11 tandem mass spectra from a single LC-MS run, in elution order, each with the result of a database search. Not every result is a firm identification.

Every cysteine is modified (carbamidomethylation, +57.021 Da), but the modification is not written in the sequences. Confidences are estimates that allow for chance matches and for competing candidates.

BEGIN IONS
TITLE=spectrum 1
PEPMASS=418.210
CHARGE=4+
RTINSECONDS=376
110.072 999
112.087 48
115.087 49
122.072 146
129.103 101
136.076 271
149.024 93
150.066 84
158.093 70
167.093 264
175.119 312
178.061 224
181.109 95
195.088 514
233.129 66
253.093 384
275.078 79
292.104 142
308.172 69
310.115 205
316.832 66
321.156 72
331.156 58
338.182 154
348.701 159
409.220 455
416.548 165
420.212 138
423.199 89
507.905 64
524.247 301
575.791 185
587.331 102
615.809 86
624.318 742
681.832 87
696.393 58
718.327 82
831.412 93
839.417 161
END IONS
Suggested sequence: LGHDPYRLGHDAYR (very high, 99%)
Formula: C74H108N24O21
Protein match: Protein SON (SON, P18583)
Neutral mass: 1668.811 Da
Explained peaks:
m/z 175.119: y(1) +R
m/z 338.182: y(2) +Y
m/z 409.220: y(3) +A
m/z 524.247: y(4) +D
m/z 331.156: y(5) 2+ +H
m/z 718.327: y(6) +G
m/z 831.412: y(7) +L
m/z 575.791: y(9) 2+ +YR
m/z 624.318: y(10) 2+ +P
m/z 416.548: y(10) 3+
m/z 681.832: y(11) 2+ +D
m/z 308.172: b(3) +LGH
m/z 423.199: b(4) +D
m/z 839.417: b(7) +PYR
m/z 420.212: b(7) 2+
m/z 158.093: y(1)-NH3
m/z 321.156: y(2)-NH3
m/z 615.809: y(10)-NH3 2+
m/z 167.093: int GH-CO
m/z 195.088: int GH
m/z 253.093: int HD
m/z 310.115: int GHD
m/z 587.331: int PYRLG
m/z 110.072: Imm-H
m/z 112.087: Imm-R-NH3
m/z 136.076: Imm-Y

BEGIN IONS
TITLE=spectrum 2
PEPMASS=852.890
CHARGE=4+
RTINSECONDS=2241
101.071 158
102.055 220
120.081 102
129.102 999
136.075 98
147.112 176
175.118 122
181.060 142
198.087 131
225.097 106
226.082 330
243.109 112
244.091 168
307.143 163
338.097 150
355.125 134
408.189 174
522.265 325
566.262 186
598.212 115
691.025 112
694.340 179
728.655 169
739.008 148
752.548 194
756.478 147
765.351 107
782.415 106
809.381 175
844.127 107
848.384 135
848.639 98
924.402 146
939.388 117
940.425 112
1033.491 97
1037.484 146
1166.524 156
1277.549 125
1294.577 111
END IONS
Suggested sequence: QNENEEENLDKEQTGN[+0.9840]LKQELDDKSATCK (low, 40%) or QNENEEENLDKEQ[+0.9840]TGNLKQELDDKSATCK (very low, 30%) or QNENEEEN[+0.9840]LDKEQTGNLKQELDDKSATCK (very low, 10%)
Positional isomers that this scan does not fully resolve.
Neutral mass: 3407.531 Da
Explained peaks for the first candidate:
m/z 147.112: y(1) +K
m/z 307.143: y(2) +C
m/z 408.189: y(3) +T
m/z 566.262: y(5) +SA
m/z 809.381: y(7) +DK
m/z 924.402: y(8) +D
m/z 1037.484: y(9) +L
m/z 1166.524: y(10) +E
m/z 1294.577: y(11) +Q
m/z 1033.491: y(18) 2+
m/z 243.109: b(2) +QN
m/z 129.102: y(1)-H2O
m/z 1277.549: y(11)-NH3
m/z 225.097: b(2)-H2O
m/z 226.082: b(2)-NH3
m/z 355.125: b(3)-NH3
m/z 598.212: b(5)-NH3
m/z 101.071: a(1)
m/z 848.384: precursor-H2O 4+
m/z 848.639: precursor-NH3 4+
m/z 244.091: int NE
m/z 102.055: Imm-E

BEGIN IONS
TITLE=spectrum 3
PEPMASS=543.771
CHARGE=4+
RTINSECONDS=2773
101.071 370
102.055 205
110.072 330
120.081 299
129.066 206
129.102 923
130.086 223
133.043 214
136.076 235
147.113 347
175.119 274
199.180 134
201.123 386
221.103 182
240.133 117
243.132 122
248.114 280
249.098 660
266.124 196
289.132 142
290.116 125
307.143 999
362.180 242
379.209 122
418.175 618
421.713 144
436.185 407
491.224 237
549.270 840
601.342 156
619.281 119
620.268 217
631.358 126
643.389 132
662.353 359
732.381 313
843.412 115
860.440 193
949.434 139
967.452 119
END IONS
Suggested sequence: QHLEETTQKAESQLLECK (high, 90%)
Formula: C90H150N26O34S
Protein match: Nucleoprotein TPR (TPR, P12270)
Neutral mass: 2171.055 Da
Explained peaks:
m/z 147.113: y(1) +K
m/z 307.143: y(2) +C
m/z 436.185: y(3) +E
m/z 549.270: y(4) +L
m/z 662.353: y(5) +L
m/z 266.124: b(2) +QH
m/z 379.209: b(3) +L
m/z 967.452: b(8)
m/z 129.102: y(1)-H2O
m/z 130.086: y(1)-NH3
m/z 289.132: y(2)-H2O
m/z 290.116: y(2)-NH3
m/z 418.175: y(3)-H2O
m/z 248.114: b(2)-H2O
m/z 249.098: b(2)-NH3
m/z 362.180: b(3)-NH3
m/z 491.224: b(4)-NH3
m/z 619.281: b(5)-H2O
m/z 620.268: b(5)-NH3
m/z 949.434: b(8)-H2O
m/z 101.071: a(1)
m/z 243.132: int LE
m/z 102.055: Imm-E
m/z 110.072: Imm-H
m/z 133.043: Imm-C(cam)

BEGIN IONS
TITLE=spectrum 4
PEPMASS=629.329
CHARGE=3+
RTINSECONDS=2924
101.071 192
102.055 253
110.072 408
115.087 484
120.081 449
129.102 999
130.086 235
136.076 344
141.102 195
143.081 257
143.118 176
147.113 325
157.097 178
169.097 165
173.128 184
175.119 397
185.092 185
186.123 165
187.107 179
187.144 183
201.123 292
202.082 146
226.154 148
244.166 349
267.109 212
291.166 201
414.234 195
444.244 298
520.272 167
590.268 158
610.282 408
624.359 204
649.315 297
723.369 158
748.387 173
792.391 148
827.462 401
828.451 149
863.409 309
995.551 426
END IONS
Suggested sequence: AAGNSEFTLPAPSKAPAEK (high, 90%)
Formula: C83H132N22O28
Protein match: Ubinuclein-1 (UBN1, Q9NPG3)
Neutral mass: 1884.965 Da
Explained peaks:
m/z 147.113: y(1) +K
m/z 444.244: y(4) +PAE
m/z 827.462: y(8)
m/z 414.234: y(8) 2+
m/z 995.551: y(10) +PA
m/z 143.081: b(2) +AA
m/z 129.102: y(1)-H2O
m/z 130.086: y(1)-NH3
m/z 115.087: a(2)
m/z 102.055: Imm-E
m/z 120.081: Imm-F

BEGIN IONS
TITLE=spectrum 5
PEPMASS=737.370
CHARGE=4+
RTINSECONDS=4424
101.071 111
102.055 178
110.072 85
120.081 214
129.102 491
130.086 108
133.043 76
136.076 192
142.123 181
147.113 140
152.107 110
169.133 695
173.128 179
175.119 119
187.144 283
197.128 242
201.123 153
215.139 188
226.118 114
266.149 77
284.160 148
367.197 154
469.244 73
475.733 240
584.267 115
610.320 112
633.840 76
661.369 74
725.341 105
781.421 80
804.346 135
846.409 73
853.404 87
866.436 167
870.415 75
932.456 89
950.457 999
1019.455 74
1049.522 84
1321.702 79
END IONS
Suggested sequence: LTPVSLSNSPIKGADCQEVPQDKDGYK (high, 90%)
Formula: C126H204N34O45S
Protein match: Transcriptional regulator ATRX (ATRX, P46100)
Neutral mass: 2945.451 Da
Explained peaks:
m/z 147.113: y(1) +K
m/z 367.197: y(3) +GY
m/z 610.320: y(5) +KD
m/z 725.341: y(6) +D
m/z 853.404: y(7) +Q
m/z 950.457: y(8) +P
m/z 475.733: y(8) 2+
m/z 1049.522: y(9) +V
m/z 215.139: b(2) +LT
m/z 129.102: y(1)-H2O
m/z 130.086: y(1)-NH3
m/z 197.128: b(2)-H2O
m/z 187.144: a(2)
m/z 173.128: int SL-CO
m/z 201.123: int SL
m/z 226.118: int PQ
m/z 266.149: int PVS-H2O
m/z 284.160: int PVS
m/z 469.244: int PQDK
m/z 584.267: int PQDKD
m/z 101.071: Imm-Q
m/z 102.055: Imm-E
m/z 133.043: Imm-C(cam)
m/z 136.076: Imm-Y

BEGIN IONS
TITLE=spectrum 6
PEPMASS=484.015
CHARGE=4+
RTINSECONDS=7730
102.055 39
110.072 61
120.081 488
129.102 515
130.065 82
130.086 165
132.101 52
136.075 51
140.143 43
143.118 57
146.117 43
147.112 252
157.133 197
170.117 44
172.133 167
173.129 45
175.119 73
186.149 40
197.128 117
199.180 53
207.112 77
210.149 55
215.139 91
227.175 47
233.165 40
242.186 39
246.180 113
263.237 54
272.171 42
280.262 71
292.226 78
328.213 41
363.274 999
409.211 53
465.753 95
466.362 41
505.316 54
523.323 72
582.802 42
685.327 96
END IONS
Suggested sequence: ELLKGLDSFLNRDGEVK (high, 90%)
Formula: C85H141N23O28
Protein match: Serine/threonine-protein phosphatase 1 regulatory subunit 10 (PPP1R10, Q96QC0)
Neutral mass: 1932.031 Da
Explained peaks:
m/z 147.112: y(1) +K
m/z 246.180: y(2) +V
m/z 409.211: y(7) 2+
m/z 465.753: y(8) 2+ +L
m/z 582.802: y(10) 2+ +SF
m/z 129.102: y(1)-H2O
m/z 130.086: y(1)-NH3
m/z 523.323: b(5)-H2O
m/z 102.055: a(1)
m/z 215.139: a(2)
m/z 120.081: Imm-F

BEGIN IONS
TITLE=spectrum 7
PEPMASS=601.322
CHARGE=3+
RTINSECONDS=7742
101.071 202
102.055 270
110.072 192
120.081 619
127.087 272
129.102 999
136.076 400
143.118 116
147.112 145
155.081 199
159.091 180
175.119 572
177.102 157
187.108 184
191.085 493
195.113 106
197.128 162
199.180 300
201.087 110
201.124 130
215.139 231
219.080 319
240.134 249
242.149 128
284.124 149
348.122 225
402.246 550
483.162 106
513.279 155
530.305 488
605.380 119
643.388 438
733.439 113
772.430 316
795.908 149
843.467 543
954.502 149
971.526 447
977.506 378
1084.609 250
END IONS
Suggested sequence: M[+15.9949]AELEKLQAELQGAVR (very high, 99%)
Formula: C76H132N22O26S
Protein match: E3 ubiquitin-protein ligase BRE1B (RNF40, O75150)
Neutral mass: 1800.944 Da
Explained peaks:
m/z 175.119: y(1) +R
m/z 402.246: y(4) +GAV
m/z 530.305: y(5) +Q
m/z 643.388: y(6) +L
m/z 772.430: y(7) +E
m/z 843.467: y(8) +A
m/z 971.526: y(9) +Q
m/z 1084.609: y(10) +L
m/z 219.080: b(2) +M[+15.9949]A
m/z 348.122: b(3) +E
m/z 513.279: y(5)-NH3
m/z 954.502: y(9)-NH3
m/z 155.081: b(2)-CH4SO
m/z 284.124: b(3)-CH4SO
m/z 191.085: a(2)
m/z 201.087: int AE
m/z 242.149: int LQ
m/z 101.071: Imm-Q
m/z 102.055: Imm-E

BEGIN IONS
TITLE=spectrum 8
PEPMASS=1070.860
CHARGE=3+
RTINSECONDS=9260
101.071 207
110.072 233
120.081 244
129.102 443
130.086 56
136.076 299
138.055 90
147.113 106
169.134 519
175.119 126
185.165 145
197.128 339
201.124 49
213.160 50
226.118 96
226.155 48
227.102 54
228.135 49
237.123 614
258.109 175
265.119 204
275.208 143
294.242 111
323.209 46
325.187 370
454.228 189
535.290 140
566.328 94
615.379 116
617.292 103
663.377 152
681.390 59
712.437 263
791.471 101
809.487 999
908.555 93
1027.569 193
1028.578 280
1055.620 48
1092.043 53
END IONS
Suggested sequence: TYPVQEYFLEDCIQMTHFVPPPKDKK (high, 90%)
Formula: C148H220N34O42S2
Protein match: ATP-dependent RNA helicase A (DHX9, Q08211)
Neutral mass: 3209.558 Da
Explained peaks:
m/z 147.113: y(1) +K
m/z 275.208: y(2) +K
m/z 615.379: y(5) +PKD
m/z 712.437: y(6) +P
m/z 809.487: y(7) +P
m/z 908.555: y(8) +V
m/z 1055.620: y(9) +F
m/z 1092.043: y(18) 2+
m/z 265.119: b(2) +TY
m/z 129.102: y(1)-H2O
m/z 130.086: y(1)-NH3
m/z 791.471: y(7)-H2O
m/z 237.123: a(2)
m/z 169.134: int PV-CO
m/z 197.128: int PV
m/z 226.155: int PK
m/z 228.135: int VQ
m/z 258.109: int QE
m/z 323.209: int PPK
m/z 325.187: int PVQ
m/z 454.228: int PVQE
m/z 535.290: int PPPKD
m/z 566.328: int PPKDK
m/z 617.292: int PVQEY
m/z 663.377: int PPPKDK
m/z 101.071: Imm-Q
m/z 110.072: Imm-H
m/z 120.081: Imm-F
m/z 136.076: Imm-Y

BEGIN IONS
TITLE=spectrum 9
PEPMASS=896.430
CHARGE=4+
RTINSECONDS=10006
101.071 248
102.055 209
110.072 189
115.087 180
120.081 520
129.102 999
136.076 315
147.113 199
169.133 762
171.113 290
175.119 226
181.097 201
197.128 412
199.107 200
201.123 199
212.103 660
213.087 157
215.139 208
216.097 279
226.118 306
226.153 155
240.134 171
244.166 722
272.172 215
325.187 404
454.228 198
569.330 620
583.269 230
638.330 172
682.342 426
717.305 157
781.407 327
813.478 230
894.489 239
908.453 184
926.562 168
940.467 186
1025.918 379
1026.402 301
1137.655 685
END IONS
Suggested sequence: SQKEEDEQEDLTKDMEDPTPVPNIEEVVLPK via the M+1 peak (moderate, 80%) or SQKEEDEQ[+0.9840]EDLTKDMEDPTPVPNIEEVVLPK (very low, 10%)
The 1 Da shift has two readings: isotope or deamidation.
Protein match: SWI/SNF complex subunit SMARCC1 (SMARCC1, Q92922)
Neutral mass: 3581.691 Da (M+1 peak)
Explained peaks for the first candidate:
m/z 147.113: y(1) +K
m/z 244.166: y(2) +P
m/z 813.478: y(7)
m/z 926.562: y(8) +I
m/z 1137.655: y(10) +PN
m/z 569.330: y(10) 2+
m/z 216.097: b(2) +SQ
m/z 717.305: b(6)
m/z 1025.918: b(17) 2+
m/z 129.102: y(1)-H2O
m/z 226.153: y(2)-H2O
m/z 325.187: int PNI
m/z 454.228: int PNIE
m/z 583.269: int PNIEE
m/z 682.342: int PNIEEV
m/z 101.071: Imm-Q
m/z 102.055: Imm-E

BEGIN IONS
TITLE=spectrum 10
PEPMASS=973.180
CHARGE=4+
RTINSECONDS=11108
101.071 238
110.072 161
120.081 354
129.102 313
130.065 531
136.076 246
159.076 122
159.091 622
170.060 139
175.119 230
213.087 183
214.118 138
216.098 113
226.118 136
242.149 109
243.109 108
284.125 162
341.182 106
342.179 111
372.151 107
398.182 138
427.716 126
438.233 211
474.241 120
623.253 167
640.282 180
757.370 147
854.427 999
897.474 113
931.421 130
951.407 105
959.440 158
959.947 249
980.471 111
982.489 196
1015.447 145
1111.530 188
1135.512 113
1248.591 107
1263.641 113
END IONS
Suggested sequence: DAPWNNQPDAAWNSQFEGPWNSQHEQPPWGGGQR via the M+1 peak (high, 85%)
Formula: C172H230N52O54
Protein match: Calcium homeostasis endoplasmic reticulum protein (CHERP, Q8IWX8)
Neutral mass: 3888.691 Da (M+1 peak)
Explained peaks:
m/z 175.119: y(1) +R
m/z 474.241: y(5)
m/z 757.370: y(7) +PW
m/z 854.427: y(8) +P
m/z 427.716: y(8) 2+
m/z 982.489: y(9) +Q
m/z 1111.530: y(10) +E
m/z 1248.591: y(11) +H
m/z 959.440: y(17) 2+
m/z 284.125: b(3) +DAP
m/z 1015.447: y(18)-NH3 2+
m/z 159.076: a(2)
m/z 213.087: int PD
m/z 216.098: int SQ
m/z 226.118: int QP
m/z 243.109: int NQ
m/z 398.182: int PWN
m/z 640.282: int PWNNQ
m/z 101.071: Imm-Q
m/z 110.072: Imm-H
m/z 120.081: Imm-F
m/z 159.091: Imm-W
m/z 959.947: y(17) 2+ isotope

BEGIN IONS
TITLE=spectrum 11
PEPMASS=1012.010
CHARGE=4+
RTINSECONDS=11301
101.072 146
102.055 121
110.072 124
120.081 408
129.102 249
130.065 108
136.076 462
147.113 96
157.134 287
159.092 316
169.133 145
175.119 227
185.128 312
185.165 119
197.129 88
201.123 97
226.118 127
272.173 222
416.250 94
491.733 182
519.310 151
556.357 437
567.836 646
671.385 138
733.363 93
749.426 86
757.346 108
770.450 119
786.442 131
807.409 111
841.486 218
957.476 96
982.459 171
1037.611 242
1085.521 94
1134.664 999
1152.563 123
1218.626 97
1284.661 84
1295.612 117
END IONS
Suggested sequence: LAEPQLREENDLGLFGYWQTEEYQPPVAVDGKVPR via the M+1 peak (high, 85%)
Formula: C183H275N47O57
Protein match: DNA repair protein complementing XP-C cells (XPC, Q01831)
Neutral mass: 4044.011 Da (M+1 peak)
Explained peaks:
m/z 175.119: y(1) +R
m/z 272.173: y(2) +P
m/z 556.357: y(5) +GKV
m/z 671.385: y(6) +D
m/z 770.450: y(7) +V
m/z 841.486: y(8) +A
m/z 1037.611: y(10) +PV
m/z 519.310: y(10) 2+
m/z 1134.664: y(11) +P
m/z 567.836: y(11) 2+
m/z 185.128: b(2) +LA
m/z 1295.612: b(11)
m/z 733.363: b(13) 2+ +LG
m/z 157.134: a(2)
m/z 169.133: int PV-CO
m/z 197.129: int PV
m/z 226.118: int PQ
m/z 101.072: Imm-Q
m/z 102.055: Imm-E
m/z 120.081: Imm-F
m/z 136.076: Imm-Y
m/z 159.092: Imm-W

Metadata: Sample: Homo sapiens. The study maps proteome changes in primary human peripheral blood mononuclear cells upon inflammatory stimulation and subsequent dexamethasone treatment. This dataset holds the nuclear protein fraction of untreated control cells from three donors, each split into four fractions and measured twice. Recorded for this sample: material: peripheral blood mononuclear cells; treatment: untreated control; extract: nuclear proteins; method: Q Exactive LC-MS/MS. Enzymatic digestion was performed using trypsin. The fragments were produced by HCD.